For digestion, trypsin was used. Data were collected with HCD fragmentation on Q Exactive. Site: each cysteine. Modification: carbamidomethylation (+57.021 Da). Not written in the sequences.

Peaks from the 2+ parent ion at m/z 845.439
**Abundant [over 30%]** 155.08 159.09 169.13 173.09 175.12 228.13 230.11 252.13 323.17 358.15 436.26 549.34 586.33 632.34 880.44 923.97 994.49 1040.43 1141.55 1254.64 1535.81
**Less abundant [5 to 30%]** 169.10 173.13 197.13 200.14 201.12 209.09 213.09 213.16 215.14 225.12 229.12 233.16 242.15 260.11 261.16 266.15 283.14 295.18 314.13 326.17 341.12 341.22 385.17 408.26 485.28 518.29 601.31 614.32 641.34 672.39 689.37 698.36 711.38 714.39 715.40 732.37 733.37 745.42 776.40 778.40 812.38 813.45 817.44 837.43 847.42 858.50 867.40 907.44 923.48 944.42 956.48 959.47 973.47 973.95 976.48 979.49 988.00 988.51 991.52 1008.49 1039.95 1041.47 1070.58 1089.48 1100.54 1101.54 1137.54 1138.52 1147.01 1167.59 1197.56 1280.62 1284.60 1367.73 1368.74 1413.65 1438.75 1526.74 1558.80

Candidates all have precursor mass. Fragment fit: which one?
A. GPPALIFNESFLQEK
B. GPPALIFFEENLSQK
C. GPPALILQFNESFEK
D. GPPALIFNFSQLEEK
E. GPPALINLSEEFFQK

Choice D, GPPALIFNFSQLEEK. b and y ions matched: 12 for A, 12 for B, 10 for C, 14 for D and 11 for E.

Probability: 0.90
Identified fragments:
b2: 155.08
b3: 252.13
int. PPA: 266.15
a4: 295.18
b4: 323.17
a5: 408.26
b5: 436.26
y4: 518.29
b6: 549.34
y6: 733.37
y7: 880.44
y8-H2O: 976.48
y8: 994.49
y9: 1141.55
y10: 1254.64
y11: 1367.73
y11 13C: 1368.74
y12: 1438.75
b14-NH3: 1526.74
y13: 1535.81